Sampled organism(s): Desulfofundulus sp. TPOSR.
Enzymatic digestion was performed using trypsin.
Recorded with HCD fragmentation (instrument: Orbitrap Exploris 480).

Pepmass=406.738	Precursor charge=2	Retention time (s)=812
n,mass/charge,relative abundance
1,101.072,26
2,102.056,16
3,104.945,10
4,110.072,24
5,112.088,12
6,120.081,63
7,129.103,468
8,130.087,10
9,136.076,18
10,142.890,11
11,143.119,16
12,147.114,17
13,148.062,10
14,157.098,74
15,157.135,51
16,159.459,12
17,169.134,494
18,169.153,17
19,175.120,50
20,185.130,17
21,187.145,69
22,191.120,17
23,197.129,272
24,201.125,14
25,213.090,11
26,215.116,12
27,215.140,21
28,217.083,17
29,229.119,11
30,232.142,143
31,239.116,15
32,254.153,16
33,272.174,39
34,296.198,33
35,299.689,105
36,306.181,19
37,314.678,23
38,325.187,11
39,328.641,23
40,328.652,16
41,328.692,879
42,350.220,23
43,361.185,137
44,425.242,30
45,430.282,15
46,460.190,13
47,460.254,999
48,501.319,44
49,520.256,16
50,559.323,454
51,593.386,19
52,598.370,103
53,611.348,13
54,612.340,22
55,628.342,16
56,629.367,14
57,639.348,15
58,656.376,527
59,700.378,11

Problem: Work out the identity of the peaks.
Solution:
175.120 y1 +R
232.142 y2 +G
361.185 y3 +E
460.254 y4 +V
559.323 y5 +V
656.376 y6 +P
328.692 y6++
157.098 b2 +GV
254.153 b3 +P
215.116 y2-NH3
639.348 y6-NH3
129.103 a2
169.134 internal VP-CO
197.129 internal VP
201.125 internal VE-CO
229.119 internal VE
296.198 internal VPV
425.242 internal PVVE
102.056 imm E
112.088 imm R-NH3

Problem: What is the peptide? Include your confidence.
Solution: GVPVVEGR - 99%